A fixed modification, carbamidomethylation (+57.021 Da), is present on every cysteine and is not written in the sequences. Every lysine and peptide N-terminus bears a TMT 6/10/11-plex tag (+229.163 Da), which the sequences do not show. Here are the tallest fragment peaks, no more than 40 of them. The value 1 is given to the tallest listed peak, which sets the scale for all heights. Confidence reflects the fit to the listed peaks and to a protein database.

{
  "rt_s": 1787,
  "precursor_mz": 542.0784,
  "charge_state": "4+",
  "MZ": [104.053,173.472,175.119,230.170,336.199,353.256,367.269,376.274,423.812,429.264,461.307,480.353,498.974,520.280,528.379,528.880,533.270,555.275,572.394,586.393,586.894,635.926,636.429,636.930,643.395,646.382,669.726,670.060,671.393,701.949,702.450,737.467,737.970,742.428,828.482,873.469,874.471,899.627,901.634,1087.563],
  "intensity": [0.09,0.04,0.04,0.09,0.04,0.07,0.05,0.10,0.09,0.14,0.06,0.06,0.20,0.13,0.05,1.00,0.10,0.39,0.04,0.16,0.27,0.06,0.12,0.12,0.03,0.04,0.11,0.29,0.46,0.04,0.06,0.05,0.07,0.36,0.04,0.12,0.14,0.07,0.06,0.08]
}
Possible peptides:
- AQLEAMVDPLIKK with a sodium ion in place of a proton (+21.982 Da) (unlocalised), 90%
Taxon: Chaetomium thermophilum
Assigned peaks: 104.053 = immonium M, 230.170 = tag ion, 367.269 = y2++, 376.274 = y1, 423.812 = y3++, 429.264 = b2, 480.353 = y4++, 498.974 = y9+++, 528.880 = y5++, 643.395 = a4, 671.393 = b4, 742.428 = b5, 873.469 = b6

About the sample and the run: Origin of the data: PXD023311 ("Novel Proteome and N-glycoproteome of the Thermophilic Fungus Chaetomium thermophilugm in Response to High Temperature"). Sample origin: Thermochaetoides thermophila. The sample: strain: CGMCC 3.17990; material: mycelium; medium: CCM medium; time: 3 days growth; temperature: 30, 50 and 55 °C mixed in one TMT set; fraction: 14. The peptides come from proteins digested with trypsin. Which instrument and fragmentation? Q Exactive Plus and HCD.